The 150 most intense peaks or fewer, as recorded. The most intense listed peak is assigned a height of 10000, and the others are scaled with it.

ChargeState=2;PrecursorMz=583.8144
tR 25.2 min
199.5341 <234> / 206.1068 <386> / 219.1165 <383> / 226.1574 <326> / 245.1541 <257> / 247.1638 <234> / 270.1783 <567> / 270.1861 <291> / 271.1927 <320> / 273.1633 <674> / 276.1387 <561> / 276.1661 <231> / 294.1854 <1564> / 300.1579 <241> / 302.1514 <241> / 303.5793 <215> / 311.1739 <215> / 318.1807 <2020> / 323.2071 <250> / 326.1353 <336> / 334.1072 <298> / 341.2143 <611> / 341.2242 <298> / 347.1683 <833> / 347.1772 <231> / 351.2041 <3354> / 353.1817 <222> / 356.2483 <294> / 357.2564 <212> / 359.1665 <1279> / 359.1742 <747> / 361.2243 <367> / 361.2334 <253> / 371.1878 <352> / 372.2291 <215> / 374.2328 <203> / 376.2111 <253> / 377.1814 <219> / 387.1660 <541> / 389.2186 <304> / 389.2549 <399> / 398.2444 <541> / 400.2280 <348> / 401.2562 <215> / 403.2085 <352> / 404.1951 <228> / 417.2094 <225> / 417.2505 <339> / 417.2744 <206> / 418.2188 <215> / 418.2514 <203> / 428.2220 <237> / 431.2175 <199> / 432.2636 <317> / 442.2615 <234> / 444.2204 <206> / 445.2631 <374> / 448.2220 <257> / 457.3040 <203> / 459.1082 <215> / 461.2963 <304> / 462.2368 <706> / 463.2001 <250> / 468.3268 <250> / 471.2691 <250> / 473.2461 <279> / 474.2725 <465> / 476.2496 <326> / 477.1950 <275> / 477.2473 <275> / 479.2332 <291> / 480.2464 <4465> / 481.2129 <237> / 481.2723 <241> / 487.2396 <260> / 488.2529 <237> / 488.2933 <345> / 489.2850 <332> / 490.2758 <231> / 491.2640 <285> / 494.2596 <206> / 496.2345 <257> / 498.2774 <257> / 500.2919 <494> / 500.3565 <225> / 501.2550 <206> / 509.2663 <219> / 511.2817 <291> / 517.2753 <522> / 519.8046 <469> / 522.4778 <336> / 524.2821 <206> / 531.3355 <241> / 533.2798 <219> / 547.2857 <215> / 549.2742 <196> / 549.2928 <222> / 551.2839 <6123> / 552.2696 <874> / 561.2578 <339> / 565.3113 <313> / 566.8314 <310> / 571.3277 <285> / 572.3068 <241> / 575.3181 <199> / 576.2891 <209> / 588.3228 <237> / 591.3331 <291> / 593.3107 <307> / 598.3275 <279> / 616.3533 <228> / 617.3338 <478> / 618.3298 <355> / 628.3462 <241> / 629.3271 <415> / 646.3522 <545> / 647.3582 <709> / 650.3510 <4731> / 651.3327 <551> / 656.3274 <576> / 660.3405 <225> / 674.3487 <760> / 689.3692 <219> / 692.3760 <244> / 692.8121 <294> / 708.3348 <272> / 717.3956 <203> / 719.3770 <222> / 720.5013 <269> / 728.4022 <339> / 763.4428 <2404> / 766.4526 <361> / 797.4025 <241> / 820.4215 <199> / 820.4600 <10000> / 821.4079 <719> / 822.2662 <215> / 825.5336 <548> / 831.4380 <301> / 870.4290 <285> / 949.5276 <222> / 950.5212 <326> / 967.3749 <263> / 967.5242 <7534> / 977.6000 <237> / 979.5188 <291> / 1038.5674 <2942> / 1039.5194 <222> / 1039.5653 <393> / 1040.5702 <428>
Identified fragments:
m/z 294.19: y2
m/z 300.16: VAE internal
m/z 318.18: FGL internal
m/z 347.17: b3
m/z 351.20: y3
m/z 389.22: AFGL internal
m/z 404.20: b4
m/z 417.25: FGLV internal
m/z 418.25: FGLV internal 13C
m/z 462.24: y4-H2O
m/z 480.25: y4
m/z 489.29: a5
m/z 511.28: y10-NH3^2
m/z 517.28: b5
m/z 533.28: y5-H2O
m/z 551.28: y5
m/z 598.33: b6-H2O
m/z 616.35: b6
m/z 650.35: y6
m/z 763.44: y7
m/z 820.46: y8
m/z 949.53: y9-H2O
m/z 967.52: y9
m/z 1038.57: y10
m/z 1039.57: y10 13C
m/z 1040.57: y10 13C2
Possible sequences:
1. [+57.0215]-AAFGLVAEGFK (prob. 0.85)
Chemical formula: C55H83N13O15
Monoisotopic mass: 1165.6132 Da
Matched intensity: 56%
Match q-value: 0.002
Stretches of unproven order: F10-K11

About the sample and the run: Enzyme used for proteolysis: trypsin. The instrument was timsTOF Pro.